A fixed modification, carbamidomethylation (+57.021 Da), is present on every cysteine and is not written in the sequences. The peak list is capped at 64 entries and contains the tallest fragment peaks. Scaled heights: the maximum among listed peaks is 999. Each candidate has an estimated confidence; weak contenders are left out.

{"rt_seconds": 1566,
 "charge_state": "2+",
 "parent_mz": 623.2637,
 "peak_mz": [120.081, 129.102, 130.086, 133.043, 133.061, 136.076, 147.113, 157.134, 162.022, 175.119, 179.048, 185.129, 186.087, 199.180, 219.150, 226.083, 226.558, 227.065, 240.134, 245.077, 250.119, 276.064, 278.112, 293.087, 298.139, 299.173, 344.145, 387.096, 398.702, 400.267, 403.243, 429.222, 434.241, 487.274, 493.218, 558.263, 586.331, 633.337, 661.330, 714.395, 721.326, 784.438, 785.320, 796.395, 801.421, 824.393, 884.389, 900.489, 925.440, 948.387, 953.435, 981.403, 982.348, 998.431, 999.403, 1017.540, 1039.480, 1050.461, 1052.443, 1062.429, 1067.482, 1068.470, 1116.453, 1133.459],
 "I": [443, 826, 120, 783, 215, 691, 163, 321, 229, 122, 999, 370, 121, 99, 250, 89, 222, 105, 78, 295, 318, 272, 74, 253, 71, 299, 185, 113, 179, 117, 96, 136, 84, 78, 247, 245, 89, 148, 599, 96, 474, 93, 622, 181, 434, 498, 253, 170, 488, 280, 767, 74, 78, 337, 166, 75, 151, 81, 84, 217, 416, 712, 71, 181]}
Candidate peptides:
  FVREEYENC (99%)
PTMs: only the fixed ones | Theoretical neutral mass: 1244.5132 Da | Precursor mass error: -0.3 ppm | Cleavages seen: 5 of 8 | Order not fixed by the main ion series: F1-R3
Assignments:
y1	179.048
y2	293.087
b3	403.243
b5	661.330
b6	824.393
b7	953.435
b8	1067.482
y2-17	276.064
y7-17	982.348
b8-17	1050.461
a2	219.150
a5	633.337
a6	796.395
a7	925.440
a8	1039.480
imm(F)	120.081
imm(C(cam))	133.043
imm(Y)	136.076

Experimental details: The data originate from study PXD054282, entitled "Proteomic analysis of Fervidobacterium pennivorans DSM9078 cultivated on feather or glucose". Sample species: Fervidobacterium pennivorans DSM 9078. Experimental condition: strain: DSM 9078; genome: CP003260. Protease: trypsin. Spectra from Orbitrap Exploris 480.